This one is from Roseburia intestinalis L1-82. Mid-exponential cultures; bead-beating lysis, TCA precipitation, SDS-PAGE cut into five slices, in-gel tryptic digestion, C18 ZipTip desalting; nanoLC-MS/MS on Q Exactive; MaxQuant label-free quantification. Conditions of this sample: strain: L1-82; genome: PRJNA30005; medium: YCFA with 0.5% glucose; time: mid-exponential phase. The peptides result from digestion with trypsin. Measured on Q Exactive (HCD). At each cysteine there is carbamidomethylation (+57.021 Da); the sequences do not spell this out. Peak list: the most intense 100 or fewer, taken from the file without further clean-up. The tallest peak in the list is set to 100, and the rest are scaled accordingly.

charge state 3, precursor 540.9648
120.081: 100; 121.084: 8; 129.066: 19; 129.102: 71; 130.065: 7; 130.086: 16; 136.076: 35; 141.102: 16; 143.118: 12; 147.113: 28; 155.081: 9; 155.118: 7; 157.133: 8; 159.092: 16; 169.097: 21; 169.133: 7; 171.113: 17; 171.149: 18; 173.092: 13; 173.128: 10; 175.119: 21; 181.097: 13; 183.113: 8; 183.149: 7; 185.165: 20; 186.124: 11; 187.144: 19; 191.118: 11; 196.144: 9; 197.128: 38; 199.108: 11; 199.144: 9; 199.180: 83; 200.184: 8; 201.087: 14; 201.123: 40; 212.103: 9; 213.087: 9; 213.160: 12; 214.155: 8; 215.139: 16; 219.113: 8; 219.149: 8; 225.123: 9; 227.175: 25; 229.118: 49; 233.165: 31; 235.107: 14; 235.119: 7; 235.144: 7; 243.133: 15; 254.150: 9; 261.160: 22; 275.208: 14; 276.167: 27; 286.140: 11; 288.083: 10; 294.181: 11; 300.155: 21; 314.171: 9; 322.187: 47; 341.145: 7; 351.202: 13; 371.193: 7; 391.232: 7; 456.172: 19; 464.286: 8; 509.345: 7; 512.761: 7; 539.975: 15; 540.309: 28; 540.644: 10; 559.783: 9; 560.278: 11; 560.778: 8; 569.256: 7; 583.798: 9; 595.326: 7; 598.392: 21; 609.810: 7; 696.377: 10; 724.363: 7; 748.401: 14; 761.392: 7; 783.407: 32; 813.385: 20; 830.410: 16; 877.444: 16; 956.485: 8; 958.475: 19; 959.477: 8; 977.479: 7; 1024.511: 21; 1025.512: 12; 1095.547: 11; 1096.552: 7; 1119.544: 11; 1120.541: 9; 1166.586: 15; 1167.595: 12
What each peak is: 120.081 F immonium | 199.180 a2 | 129.102 y1-H2O | 147.113 y1 | 227.175 b2 | 300.155 internal VEA | 1024.511 y8 | 877.444 y7 | 130.086 y1-NH3 | 1166.586 y10 | 275.208 y2 | 748.401 y6 | 1025.512 y8+i | 1167.595 y10+i | 1095.547 y9 | 583.798 y10²⁺ | 200.184 a2+i | 121.084 F immonium+i | 1096.552 y9+i | 512.761 y8²⁺ | 371.193 internal VEAA
Candidate sequences: {"LIVEAAFENMEVKK": "98%"}
PTMs: none | Molecular formula: C73H121N17O22S | Calculated mass: 1619.8593 Da | Mass error: +8.2 ppm | Share of listed intensity explained: 31% | Backbone bonds with an ion: 8 of 13 | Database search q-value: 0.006 | Measured neutral mass: 1619.873 Da | Residues whose order the peaks leave open: V3-E4, N9-V12